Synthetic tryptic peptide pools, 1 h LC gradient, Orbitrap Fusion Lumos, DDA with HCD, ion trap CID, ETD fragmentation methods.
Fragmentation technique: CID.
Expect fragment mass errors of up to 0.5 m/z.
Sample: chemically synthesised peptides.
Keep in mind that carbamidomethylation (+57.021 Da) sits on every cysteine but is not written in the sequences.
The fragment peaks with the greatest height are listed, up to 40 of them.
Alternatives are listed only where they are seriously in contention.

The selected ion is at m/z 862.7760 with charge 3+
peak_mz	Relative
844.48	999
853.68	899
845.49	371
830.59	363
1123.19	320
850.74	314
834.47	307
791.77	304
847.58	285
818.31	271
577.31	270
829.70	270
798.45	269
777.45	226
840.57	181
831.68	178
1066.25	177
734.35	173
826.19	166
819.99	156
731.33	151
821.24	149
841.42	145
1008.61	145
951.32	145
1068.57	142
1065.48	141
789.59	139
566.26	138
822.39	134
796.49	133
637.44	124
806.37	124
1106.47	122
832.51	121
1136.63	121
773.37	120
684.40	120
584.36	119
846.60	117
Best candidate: VNKDTQELNSALHQTDLIDIYR [0.99]
Chemical formula: C111H180N32O39; Theoretical neutral mass: 2585.3085 Da; Mass error: -0.9 ppm; Bond coverage: 11 of 21; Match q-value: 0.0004; Measured neutral mass: 2585.306 Da; Order not fixed by the main ion series: V1-N2, T5-Q6, E7-N9, S10-L12, D16-I18, I20-R22
Ions assigned: y4 (566.26), y10^2+ (637.44), y13^2+ (773.37), y20^3+ (791.77), b7-17 (798.45), b15^2+ (840.57), y16^2+ (951.32), y8 (1008.61), y18^2+ (1065.48), b19^2+ (1068.57), y19^2+ (1123.19), y9 (1136.63)